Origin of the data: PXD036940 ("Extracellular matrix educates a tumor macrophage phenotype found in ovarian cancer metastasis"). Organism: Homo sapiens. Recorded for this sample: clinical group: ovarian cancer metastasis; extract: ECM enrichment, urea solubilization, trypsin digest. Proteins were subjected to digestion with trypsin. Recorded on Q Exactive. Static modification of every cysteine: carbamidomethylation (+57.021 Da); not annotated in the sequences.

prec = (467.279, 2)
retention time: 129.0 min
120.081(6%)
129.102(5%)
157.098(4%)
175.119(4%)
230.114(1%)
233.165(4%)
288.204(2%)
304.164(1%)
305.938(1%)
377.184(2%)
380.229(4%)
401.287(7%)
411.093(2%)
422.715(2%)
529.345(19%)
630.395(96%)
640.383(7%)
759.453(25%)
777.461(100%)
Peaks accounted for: y6 = 777.461, y5 = 630.395, y4 = 529.345, y3 = 401.287, immonium F = 120.081, a1 = 129.102, b1 = 157.098, y1 = 175.119, y6-H2O²⁺ = 380.229, y2 = 288.204, int(FTQ) = 377.184, b2 = 304.164, int(TQ) = 230.114
Top candidate: (carb)-LFTQILR (85%)
Formula: C43H72N12O11 | Monoisotopic mass: 932.5444 Da | Backbone bonds with an ion: 6 of 6 | From protein: Ras-related protein R-Ras (RRAS, P10301) | Protein positions: 122-128 | Taxon: Homo sapiens | Precursor neutral mass: 932.543 Da | Order not shown by the fragments: none